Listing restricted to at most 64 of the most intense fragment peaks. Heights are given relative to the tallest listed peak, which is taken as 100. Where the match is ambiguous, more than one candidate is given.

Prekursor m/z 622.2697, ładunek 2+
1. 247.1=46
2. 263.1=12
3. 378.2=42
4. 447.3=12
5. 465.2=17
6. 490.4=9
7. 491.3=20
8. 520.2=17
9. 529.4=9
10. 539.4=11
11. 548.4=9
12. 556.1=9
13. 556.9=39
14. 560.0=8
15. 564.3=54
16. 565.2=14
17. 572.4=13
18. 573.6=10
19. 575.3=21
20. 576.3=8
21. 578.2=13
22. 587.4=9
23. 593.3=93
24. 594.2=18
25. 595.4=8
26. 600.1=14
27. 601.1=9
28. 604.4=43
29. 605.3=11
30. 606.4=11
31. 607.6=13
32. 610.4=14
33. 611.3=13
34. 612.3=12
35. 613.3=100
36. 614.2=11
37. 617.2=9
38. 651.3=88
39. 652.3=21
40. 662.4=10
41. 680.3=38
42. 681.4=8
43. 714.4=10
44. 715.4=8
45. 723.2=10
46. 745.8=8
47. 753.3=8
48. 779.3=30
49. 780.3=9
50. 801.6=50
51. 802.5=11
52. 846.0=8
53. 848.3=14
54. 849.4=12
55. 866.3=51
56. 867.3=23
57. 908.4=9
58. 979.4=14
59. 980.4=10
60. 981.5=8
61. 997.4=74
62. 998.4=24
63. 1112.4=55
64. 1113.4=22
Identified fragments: 247.1 is y2, 378.2 is y3, 564.3 is y4, 651.3 is y5, 779.3 is y6, 908.4 is y7, 465.2 is b4, 593.3 is b5, 680.3 is b6, 866.3 is b7, 997.4 is b8, 1112.4 is b9, 447.3 is b4-H2O, 575.3 is b5-H2O, 662.4 is b6-H2O, 848.3 is b7-H2O, 979.4 is b8-H2O, 613.3 is precursor-H2O^2+, 565.2 is y4 isotope, 594.2 is b5 isotope, 652.3 is y5 isotope, 681.4 is b6 isotope, 780.3 is y6 isotope, 867.3 is b7 isotope, 998.4 is b8 isotope, 1113.4 is b9 isotope
Proposed peptide: SFTEQSWMDL
Confidence in the match: 0.99
Chemical formula: C55H78N12O19S
Theoretical neutral mass: 1242.5227 Da
Precursor error: +1.7 ppm
Backbone bonds with an ion: 7 of 9
Protein: Sushi domain-containing protein 2 (SUSD2, Q9UGT4)
Order taken from the database: S1-T3

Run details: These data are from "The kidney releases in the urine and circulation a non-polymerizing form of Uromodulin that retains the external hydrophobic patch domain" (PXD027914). Organism: Homo sapiens. The sample: method: Orbitrap Fusion Lumos, chymotrypsin digest, CID. The protease here was chymotrypsin. The method of fragmentation was CID. Fragment tolerance: 0.5 m/z.